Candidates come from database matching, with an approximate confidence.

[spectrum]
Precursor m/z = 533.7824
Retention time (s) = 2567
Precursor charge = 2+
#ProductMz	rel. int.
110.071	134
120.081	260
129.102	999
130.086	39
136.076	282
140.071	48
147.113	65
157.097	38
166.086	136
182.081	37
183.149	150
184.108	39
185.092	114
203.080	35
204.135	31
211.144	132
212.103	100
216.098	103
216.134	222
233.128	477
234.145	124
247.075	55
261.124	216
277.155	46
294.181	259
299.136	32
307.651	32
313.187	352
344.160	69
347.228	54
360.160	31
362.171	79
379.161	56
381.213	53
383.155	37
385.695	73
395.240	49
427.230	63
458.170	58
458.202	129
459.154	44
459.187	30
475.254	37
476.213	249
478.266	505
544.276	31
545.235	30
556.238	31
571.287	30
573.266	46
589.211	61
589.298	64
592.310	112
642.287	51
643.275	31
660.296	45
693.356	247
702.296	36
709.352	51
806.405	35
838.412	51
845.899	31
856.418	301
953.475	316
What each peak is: 166.086 y1, 294.181 y2, 381.213 y3, 478.266 y4, 592.310 y5, 693.356 y6, 856.418 y7, 953.475 y8, 211.144 b2, 475.254 b4, 589.298 b5, 277.155 y2-17, 838.412 y7-18, 571.287 b5-18, 183.149 a2, 299.136 internal NPS, 313.187 internal PSK, 344.160 internal PYT-18, 362.171 internal PYT, 379.161 internal YTN, 427.230 internal NPSK, 476.213 internal PYTN, 573.266 internal PYTNP, 660.296 internal PYTNPS, 120.081 immonium F, 136.076 immonium Y
Candidate sequences:
* LPYTNPSKF (0.99)
Mods: none
Molecular formula: C51H75N11O14
Theoretical neutral mass: 1065.5495 Da
Precursor mass error: +0.7 ppm
Matched intensity: 51%
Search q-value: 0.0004
Organism: Homo sapiens
Precursor neutral mass: 1065.550 Da
Order not shown by the fragments: none

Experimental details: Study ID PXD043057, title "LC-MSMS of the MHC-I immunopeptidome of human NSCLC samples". This sample is of Homo sapiens origin. Sample details: material: lung tumor tissue; clinical group: non-small cell lung carcinoma; extract: MHC class I immunoprecipitation (W6/32), eluted peptides. No enzymatic digestion preceded the measurement of these peptides. Instrument | orbitrap.